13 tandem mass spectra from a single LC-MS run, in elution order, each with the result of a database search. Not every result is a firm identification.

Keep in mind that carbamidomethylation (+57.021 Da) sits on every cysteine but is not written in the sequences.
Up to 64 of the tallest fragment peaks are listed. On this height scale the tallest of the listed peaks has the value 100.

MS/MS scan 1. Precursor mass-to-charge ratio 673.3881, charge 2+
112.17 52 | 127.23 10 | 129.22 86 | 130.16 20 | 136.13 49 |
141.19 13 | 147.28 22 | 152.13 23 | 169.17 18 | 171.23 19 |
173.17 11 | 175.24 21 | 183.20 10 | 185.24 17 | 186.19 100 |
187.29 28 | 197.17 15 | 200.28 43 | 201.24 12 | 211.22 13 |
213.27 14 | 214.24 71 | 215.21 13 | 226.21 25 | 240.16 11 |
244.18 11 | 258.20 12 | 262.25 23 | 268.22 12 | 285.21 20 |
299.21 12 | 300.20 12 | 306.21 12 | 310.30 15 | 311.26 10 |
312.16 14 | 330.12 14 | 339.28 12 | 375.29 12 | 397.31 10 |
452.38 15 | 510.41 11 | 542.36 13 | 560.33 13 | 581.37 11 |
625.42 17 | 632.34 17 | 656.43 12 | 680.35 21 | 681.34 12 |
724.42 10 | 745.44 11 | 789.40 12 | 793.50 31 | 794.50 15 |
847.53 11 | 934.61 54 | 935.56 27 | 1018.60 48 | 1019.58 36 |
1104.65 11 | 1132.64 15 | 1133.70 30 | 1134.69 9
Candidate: KLGSIGSDLGASIK
Confidence: 90%
Modified residues: none
Bond coverage: 4 of 13
Fragment assignments: {"y1": 147.28, "y9": 847.53, "y12": 1104.65, "b3": 299.21, "y1-18": 129.22, "y3-17": 330.12, "b7-18": 625.42, "a2": 214.24}

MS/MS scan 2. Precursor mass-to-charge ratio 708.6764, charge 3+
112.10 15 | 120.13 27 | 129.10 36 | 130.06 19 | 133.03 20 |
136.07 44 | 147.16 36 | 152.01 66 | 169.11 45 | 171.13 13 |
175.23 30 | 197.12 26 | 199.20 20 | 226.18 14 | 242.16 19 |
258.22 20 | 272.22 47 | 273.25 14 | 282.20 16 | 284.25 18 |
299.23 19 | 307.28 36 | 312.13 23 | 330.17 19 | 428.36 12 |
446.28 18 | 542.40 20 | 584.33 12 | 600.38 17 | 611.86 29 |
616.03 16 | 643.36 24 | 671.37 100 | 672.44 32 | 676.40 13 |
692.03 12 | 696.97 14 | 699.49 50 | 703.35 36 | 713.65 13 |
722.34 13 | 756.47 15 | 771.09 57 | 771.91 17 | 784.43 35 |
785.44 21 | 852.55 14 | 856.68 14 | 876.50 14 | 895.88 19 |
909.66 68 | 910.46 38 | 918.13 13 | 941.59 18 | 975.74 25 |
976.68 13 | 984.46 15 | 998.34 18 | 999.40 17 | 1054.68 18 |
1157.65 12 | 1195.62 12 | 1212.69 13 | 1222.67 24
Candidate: GRGEISAIQEVERDYNCK
Confidence: 99%
Modified residues: only the fixed ones
Bond coverage: 12 of 17
Fragment assignments: {"y1": 147.16, "y2": 307.28, "y4": 584.33, "y5": 699.49, "y6^2": 428.36, "y7": 984.46, "y8^2": 542.40, "y9": 1212.69, "b6": 600.38, "b7": 671.37, "b8": 784.43, "b13^2": 713.65, "b14^2": 771.09, "b15^2": 852.55, "b16^2": 909.66, "y1-18": 129.10, "b2-17": 197.12, "a7": 643.36, "a8": 756.47, "imm Y": 136.07, "b7+i": 672.44, "b8+i": 785.44}

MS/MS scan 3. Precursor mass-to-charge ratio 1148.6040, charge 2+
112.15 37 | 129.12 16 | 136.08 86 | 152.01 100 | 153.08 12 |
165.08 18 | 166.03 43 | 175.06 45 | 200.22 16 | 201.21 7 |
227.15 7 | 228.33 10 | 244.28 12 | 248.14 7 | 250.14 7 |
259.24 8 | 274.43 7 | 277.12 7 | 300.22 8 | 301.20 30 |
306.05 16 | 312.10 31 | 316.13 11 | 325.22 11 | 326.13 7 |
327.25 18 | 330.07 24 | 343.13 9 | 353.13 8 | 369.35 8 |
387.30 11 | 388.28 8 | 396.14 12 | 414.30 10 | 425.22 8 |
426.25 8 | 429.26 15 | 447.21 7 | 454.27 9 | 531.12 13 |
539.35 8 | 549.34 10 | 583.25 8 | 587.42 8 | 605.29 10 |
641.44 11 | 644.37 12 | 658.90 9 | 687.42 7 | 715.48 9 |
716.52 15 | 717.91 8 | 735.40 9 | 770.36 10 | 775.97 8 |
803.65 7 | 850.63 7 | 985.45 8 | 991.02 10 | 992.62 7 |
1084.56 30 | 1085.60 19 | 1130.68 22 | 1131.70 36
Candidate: TVDALGNVHYDDNQVILKGPK
Confidence: 90%
Modified residues: none
Bond coverage: 6 of 20
Fragment assignments: {"y2": 244.28, "y3": 301.20, "y4": 429.26, "y18^2": 991.02, "b3": 316.13, "b4": 387.30, "b8": 770.36, "y1-18": 129.12, "y2-17": 227.15, "b6-18": 539.35, "imm Y": 136.08}

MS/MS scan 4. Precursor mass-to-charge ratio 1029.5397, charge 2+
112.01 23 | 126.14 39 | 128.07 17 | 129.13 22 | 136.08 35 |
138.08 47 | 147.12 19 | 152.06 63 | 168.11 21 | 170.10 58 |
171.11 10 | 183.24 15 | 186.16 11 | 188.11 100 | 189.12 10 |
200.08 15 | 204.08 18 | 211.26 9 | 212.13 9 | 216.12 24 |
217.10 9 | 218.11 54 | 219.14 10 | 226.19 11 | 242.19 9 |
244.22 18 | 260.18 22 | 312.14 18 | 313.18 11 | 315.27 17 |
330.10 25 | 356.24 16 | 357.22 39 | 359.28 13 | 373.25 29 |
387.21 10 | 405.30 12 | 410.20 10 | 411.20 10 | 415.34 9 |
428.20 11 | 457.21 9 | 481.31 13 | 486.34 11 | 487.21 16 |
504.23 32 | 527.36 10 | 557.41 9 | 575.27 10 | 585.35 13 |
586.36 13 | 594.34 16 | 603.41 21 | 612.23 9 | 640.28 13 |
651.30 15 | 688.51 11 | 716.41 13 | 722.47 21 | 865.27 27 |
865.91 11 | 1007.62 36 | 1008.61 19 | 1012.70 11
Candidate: TNNPPSAQIKPGEYGFPLK
Confidence: 99%
Modified residues: none
Bond coverage: 7 of 18
Fragment assignments: {"y1": 147.12, "y2": 260.18, "y3": 357.22, "y4": 504.23, "y9": 1007.62, "b2": 216.12, "b3": 330.10, "y1-18": 129.13, "y2-18": 242.19, "y4-18": 486.34, "b3-18": 312.14, "b4-17": 410.20, "a2": 188.11, "imm Y": 136.08, "y9+i": 1008.61}

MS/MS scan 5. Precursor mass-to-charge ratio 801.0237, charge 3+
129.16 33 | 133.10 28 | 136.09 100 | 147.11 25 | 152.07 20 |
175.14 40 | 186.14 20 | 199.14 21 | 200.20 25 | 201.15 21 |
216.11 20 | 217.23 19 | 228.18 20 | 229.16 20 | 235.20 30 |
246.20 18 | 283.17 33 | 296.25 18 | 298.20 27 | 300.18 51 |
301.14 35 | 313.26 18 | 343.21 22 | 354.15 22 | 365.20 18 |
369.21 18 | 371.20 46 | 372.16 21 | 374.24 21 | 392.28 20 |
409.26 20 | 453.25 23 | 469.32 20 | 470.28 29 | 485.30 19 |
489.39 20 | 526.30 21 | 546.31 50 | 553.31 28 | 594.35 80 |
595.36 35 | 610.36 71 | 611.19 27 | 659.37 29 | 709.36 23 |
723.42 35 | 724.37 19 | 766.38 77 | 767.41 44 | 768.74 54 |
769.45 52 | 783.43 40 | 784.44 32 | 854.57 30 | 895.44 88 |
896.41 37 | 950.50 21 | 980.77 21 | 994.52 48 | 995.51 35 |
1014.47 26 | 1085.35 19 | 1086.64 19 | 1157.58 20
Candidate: NGQAVGTNTIGSSEACMLGGMAM(+15.99)K
Confidence: 75%
Close rivals: NGQAVGTNTIGSSEACMLGGM(+15.99)AMK (15%)
Fragment assignments, assuming the first: {"y1": 147.11, "y3": 365.20, "y5": 553.31, "y6": 610.36, "y7": 723.42, "y8": 854.57, "y9": 1014.47, "b3": 300.18, "b4": 371.20, "b5": 470.28, "b13^2": 594.35, "y1-18": 129.16, "b3-17": 283.17, "b4-17": 354.15, "b5-17": 453.25, "a4": 343.21, "y6+i": 611.19}

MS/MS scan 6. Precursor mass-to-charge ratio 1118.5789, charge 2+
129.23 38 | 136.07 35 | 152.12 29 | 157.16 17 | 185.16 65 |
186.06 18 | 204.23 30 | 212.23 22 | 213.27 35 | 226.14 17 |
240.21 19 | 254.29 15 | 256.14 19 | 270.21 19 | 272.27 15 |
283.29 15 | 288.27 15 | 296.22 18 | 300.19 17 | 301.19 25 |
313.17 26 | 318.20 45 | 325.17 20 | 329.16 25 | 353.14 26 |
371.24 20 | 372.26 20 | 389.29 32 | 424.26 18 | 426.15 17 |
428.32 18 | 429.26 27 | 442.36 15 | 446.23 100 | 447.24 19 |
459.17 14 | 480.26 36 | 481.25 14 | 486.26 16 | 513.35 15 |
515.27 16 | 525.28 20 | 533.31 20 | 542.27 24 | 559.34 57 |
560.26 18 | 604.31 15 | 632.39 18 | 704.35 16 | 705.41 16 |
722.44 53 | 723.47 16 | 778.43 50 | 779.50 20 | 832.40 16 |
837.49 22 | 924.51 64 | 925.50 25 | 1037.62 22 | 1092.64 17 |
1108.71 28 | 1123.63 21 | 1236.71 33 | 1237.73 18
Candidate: AIAEQCDVIITMLPNSPHVK
Confidence: 90%
Modified residues: only the fixed ones
Bond coverage: 7 of 19
Fragment assignments: {"y4": 480.26, "y7": 778.43, "y10": 1123.63, "y11": 1236.71, "b2": 185.16, "b3": 256.14, "b5": 513.35, "y1-18": 129.23, "a2": 157.16, "y4+i": 481.25, "y7+i": 779.50, "y11+i": 1237.73}

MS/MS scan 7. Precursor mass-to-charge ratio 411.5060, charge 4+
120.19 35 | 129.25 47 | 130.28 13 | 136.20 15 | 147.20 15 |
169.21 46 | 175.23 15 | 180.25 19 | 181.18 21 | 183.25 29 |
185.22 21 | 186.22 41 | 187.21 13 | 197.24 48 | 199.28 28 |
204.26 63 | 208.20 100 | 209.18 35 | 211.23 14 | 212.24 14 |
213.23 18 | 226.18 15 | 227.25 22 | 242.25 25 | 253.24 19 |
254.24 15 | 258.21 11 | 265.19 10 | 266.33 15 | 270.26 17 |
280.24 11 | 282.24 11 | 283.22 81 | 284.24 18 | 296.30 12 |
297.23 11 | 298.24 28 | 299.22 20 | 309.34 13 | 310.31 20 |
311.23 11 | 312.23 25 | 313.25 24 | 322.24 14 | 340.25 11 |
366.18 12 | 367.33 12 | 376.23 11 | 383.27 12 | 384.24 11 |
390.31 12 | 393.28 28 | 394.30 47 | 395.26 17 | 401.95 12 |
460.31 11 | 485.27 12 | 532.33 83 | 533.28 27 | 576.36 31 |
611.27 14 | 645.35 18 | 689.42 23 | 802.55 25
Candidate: LRFDLPVLLSVSRK
Confidence: 99%
Modified residues: none
Bond coverage: 8 of 13
Fragment assignments: {"y1": 147.20, "y3": 390.31, "y5": 576.36, "y6": 689.42, "y7": 802.55, "y7^2": 401.95, "b2": 270.26, "b4": 532.33, "b5": 645.35, "y1-18": 129.25, "a2": 242.25, "imm F": 120.19, "b4+i": 533.28}

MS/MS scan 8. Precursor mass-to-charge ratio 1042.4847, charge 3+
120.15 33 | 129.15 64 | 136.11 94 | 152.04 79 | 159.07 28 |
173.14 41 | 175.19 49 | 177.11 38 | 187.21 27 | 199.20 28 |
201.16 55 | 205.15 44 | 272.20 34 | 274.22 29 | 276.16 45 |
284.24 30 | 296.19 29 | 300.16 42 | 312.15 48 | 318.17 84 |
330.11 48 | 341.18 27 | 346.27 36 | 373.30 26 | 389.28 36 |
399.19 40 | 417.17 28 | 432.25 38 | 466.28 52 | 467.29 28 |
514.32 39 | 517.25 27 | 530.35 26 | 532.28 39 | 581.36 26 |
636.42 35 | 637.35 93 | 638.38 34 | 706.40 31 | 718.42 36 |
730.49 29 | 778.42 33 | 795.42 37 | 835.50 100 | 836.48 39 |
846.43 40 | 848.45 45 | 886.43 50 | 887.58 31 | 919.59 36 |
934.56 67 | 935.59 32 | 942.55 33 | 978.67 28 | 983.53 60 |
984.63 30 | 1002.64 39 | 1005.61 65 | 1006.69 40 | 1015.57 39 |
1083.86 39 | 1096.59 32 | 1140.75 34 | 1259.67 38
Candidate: GVCDLADKYDALVM(+15.99)VDDSHAVGFVGENGR
Confidence: 90%
Modified residues: oxidation on M14
Bond coverage: 10 of 28
Fragment assignments: {"y1": 175.19, "y3": 346.27, "y5": 532.28, "y7": 778.42, "y8": 835.50, "y9": 934.56, "y10": 1005.61, "y14^2": 730.49, "b3^2": 159.07, "b4": 432.25, "b20^2": 1096.59, "a2": 129.15, "a5": 517.25, "imm F": 120.15, "imm Y": 136.11, "y8+i": 836.48, "y9+i": 935.59, "y10+i": 1006.69}

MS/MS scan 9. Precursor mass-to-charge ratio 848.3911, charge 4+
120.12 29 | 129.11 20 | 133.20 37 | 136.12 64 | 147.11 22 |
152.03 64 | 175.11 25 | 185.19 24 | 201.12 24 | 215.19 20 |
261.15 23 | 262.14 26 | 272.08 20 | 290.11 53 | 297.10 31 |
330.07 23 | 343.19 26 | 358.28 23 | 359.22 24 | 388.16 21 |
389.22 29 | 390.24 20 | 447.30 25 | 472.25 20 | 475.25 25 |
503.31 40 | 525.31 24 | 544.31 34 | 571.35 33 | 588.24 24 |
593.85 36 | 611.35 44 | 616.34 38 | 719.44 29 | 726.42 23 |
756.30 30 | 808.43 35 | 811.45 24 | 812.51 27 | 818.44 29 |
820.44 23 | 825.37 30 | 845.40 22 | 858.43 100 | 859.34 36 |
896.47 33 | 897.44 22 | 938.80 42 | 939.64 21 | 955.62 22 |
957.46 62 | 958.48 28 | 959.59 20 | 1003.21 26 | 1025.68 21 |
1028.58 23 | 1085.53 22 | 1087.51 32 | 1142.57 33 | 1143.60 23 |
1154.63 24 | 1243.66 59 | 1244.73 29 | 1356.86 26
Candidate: EACQYISDHLADSNFDIASVAQHVCLSPSR
Confidence: 90%
Modified residues: only the fixed ones
Bond coverage: 9 of 29
Fragment assignments: {"y1": 175.11, "y2": 262.14, "y3": 359.22, "y6": 719.44, "y7": 818.44, "y8": 955.62, "y15^2": 820.44, "y20^2": 1087.51, "b2": 201.12, "b23^3": 858.43, "y15-18^2": 811.45, "b3-18": 343.19, "y10 or b21^2": 1154.63, "imm F": 120.12, "imm Y": 136.12}

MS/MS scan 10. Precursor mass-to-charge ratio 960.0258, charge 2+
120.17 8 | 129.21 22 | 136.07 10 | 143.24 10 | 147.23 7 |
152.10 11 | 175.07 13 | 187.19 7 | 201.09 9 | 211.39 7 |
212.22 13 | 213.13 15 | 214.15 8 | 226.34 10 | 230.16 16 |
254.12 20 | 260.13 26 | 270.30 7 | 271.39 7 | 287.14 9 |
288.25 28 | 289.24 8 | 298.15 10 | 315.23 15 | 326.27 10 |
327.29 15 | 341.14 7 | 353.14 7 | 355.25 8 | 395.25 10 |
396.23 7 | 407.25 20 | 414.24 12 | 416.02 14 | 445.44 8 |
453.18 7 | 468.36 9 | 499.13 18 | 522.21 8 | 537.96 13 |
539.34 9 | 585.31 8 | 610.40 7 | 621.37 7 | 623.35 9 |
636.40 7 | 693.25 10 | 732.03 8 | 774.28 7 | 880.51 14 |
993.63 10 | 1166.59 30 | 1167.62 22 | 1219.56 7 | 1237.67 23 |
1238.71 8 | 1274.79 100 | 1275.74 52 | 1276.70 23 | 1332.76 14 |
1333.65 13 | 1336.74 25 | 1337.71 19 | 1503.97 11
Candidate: TWQTQPALLTASVALYR
Confidence: 99%
Modified residues: none
Bond coverage: 8 of 16
Fragment assignments: {"y1": 175.07, "y4": 522.21, "y5": 621.37, "y8": 880.51, "y9": 993.63, "y12": 1274.79, "y14": 1503.97, "b2": 288.25, "b3": 416.02, "b2-18": 270.30, "b4-18": 499.13, "a2": 260.13, "imm Y": 136.07, "y12+i": 1275.74}

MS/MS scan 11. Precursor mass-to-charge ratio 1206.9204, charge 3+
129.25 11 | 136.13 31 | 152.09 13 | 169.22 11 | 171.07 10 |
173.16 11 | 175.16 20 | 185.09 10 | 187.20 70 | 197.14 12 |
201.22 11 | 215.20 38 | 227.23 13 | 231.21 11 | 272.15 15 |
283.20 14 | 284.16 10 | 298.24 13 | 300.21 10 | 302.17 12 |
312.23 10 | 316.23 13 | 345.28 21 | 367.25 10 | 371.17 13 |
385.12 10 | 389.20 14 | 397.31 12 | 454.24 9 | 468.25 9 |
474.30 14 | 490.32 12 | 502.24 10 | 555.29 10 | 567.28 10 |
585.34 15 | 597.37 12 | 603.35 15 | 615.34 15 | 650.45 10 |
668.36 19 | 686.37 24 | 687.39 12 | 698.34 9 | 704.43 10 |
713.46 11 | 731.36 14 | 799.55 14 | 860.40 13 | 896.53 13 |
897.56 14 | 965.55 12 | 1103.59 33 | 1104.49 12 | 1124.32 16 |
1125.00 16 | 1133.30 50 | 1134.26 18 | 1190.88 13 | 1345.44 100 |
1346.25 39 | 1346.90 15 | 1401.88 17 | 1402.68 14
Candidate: TITSTEALLPVLDQVREQGYGEDNEEQEEGLR
Confidence: 90%
Modified residues: none
Bond coverage: 14 of 31
Fragment assignments: {"y1": 175.16, "y3": 345.28, "y3^2": 173.16, "y4": 474.30, "y5": 603.35, "y5^2": 302.17, "y6": 731.36, "y7": 860.40, "y9": 1103.59, "y19^2": 1133.30, "y20^2": 1190.88, "y23^2": 1345.44, "y24^2": 1401.88, "b2": 215.20, "b3": 316.23, "b7": 704.43, "y5-18": 585.34, "b2-18": 197.14, "b3-18": 298.24, "b6-18": 615.34, "b7-18": 686.37, "b8-18": 799.55, "a2": 187.20, "imm Y": 136.13, "b7-18+i": 687.39, "y9+i": 1104.49}

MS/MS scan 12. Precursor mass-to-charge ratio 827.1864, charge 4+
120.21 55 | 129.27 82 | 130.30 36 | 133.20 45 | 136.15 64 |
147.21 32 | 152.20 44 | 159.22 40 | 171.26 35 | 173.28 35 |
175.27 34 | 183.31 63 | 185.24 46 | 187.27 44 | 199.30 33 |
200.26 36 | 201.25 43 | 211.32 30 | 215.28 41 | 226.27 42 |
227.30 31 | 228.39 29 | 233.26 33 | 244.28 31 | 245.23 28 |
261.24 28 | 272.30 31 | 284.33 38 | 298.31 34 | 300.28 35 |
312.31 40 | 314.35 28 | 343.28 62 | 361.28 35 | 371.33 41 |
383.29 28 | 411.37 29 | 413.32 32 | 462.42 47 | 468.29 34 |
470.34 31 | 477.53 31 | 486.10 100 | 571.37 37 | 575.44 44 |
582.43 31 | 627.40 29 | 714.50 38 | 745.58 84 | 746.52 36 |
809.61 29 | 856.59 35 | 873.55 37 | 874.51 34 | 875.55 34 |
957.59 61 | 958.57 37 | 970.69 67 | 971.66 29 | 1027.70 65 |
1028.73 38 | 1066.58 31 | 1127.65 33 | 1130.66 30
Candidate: LSCPITAEDTSGTLYDKLAELGPQGLITTLK
Confidence: 90%
Modified residues: only the fixed ones
Bond coverage: 9 of 30
Fragment assignments: {"y1": 147.21, "y4": 462.42, "y5": 575.44, "y7": 745.58, "y8": 873.55, "y9": 970.69, "y10": 1027.70, "b2": 201.25, "b5": 571.37, "a2": 173.28, "y3 or b3": 361.28, "imm Y": 136.15, "y7+i": 746.52, "y9+i": 971.66, "y10+i": 1028.73}

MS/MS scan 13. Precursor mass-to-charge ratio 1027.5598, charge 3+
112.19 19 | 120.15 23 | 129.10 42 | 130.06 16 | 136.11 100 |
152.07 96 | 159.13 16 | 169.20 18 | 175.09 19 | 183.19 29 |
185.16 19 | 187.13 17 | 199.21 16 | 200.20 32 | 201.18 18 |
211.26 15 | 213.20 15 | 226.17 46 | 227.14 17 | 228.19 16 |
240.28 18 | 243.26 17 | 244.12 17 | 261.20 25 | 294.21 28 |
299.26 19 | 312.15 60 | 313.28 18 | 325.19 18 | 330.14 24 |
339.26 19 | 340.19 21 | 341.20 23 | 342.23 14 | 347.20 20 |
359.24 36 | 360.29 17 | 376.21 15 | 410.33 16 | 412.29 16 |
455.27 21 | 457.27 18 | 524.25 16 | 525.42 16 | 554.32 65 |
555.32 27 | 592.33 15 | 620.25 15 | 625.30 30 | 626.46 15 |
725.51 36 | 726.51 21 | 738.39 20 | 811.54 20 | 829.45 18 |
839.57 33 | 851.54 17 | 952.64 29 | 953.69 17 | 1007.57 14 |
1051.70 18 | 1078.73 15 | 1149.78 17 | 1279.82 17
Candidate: AQFLQKITDAYAENPQIANLLLAPYFK
Confidence: 90%
Modified residues: none
Bond coverage: 12 of 26
Fragment assignments: {"y2": 294.21, "y3": 457.27, "y4": 554.32, "y5": 625.30, "y6": 738.39, "y7": 851.54, "y9": 1078.73, "y10": 1149.78, "b2": 200.20, "b3": 347.20, "b7": 829.45, "b11": 1279.82, "y1-18": 129.10, "b3-17": 330.14, "b7-18": 811.54, "imm F": 120.15, "imm Y": 136.11, "y4+i": 555.32, "y5+i": 626.46}

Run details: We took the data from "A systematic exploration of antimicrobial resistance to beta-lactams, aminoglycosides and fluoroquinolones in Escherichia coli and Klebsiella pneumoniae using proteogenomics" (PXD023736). Species: Escherichia coli. Sample details: material: cell pellet; medium: Mueller-Hinton II broth; time: overnight culture. Enzymatic digestion was performed using trypsin. Peptides were fragmented with HCD and the spectra were recorded on Orbitrap Fusion Lumos. Fragments were measured at unit resolution, so match them within 0.5 m/z.